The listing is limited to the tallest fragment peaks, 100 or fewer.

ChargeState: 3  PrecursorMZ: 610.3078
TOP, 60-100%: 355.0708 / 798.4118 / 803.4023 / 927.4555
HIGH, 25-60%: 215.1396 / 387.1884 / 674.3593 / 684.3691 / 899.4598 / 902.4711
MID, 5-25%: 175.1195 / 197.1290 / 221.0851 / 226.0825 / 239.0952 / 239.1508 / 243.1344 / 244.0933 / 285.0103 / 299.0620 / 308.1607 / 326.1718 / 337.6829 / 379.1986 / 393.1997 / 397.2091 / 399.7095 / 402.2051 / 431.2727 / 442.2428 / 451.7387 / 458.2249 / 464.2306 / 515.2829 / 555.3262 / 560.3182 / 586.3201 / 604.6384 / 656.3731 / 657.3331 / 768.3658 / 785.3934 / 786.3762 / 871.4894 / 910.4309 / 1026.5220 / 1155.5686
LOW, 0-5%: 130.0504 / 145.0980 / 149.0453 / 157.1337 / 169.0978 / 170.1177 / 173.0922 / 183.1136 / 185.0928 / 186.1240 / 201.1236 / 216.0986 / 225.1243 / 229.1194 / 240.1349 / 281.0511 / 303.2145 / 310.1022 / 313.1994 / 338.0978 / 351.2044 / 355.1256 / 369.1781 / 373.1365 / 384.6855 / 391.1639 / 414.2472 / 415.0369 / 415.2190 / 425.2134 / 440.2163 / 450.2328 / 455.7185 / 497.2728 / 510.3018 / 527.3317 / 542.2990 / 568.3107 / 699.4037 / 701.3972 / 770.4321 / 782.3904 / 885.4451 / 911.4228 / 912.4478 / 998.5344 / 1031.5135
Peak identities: y1 = 175.12 | EV-CO internal = 201.12 | EL-CO internal = 215.14 | EN-CO internal = 216.10 | EL-H2O internal = 225.12 | EN-H2O internal = 226.08 | EV internal = 229.12 | EL internal = 243.13 | EN internal = 244.09 | y2 = 303.21 | b2 = 313.20 | y5 2+ = 337.68 | ENE-H2O internal = 355.13 | ENE internal = 373.14 | y6-H2O 2+ = 393.20 | b6 2+ = 399.71 | y6 2+ = 402.21 | a3 = 414.25 | b3-NH3 = 425.21 | y3 = 431.27 | b3 = 442.24 | y7 2+ = 451.74 | b7-NH3 2+ = 455.72 | b7 2+ = 464.23 | a4 = 527.33 | b4 = 555.33 | y4 = 560.32 | parent-NH3 3+ = 604.64 | a5 = 656.37 | y5-NH3 = 657.33 | y5 = 674.36 | b5 = 684.37 | y6-H2O = 785.39 | y6-NH3 = 786.38 | b6 = 798.41 | y6 = 803.40 | y7-NH3 = 885.45 | a7 = 899.46 | y7 = 902.47 | b7-NH3 = 910.43 | b7 = 927.46 | a8 = 998.53 | b8 = 1026.52 | y8 = 1031.51 | b9 = 1155.57
Top candidate: [+57.0215]-VRELENEVENEQKR
Match probability: 0.75
Measured neutral mass: 1827.902 Da

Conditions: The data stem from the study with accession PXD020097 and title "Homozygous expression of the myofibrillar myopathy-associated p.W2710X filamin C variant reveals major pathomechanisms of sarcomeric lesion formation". organism=Mus musculus. The digestion used trypsin. Instrument used: Q Exactive.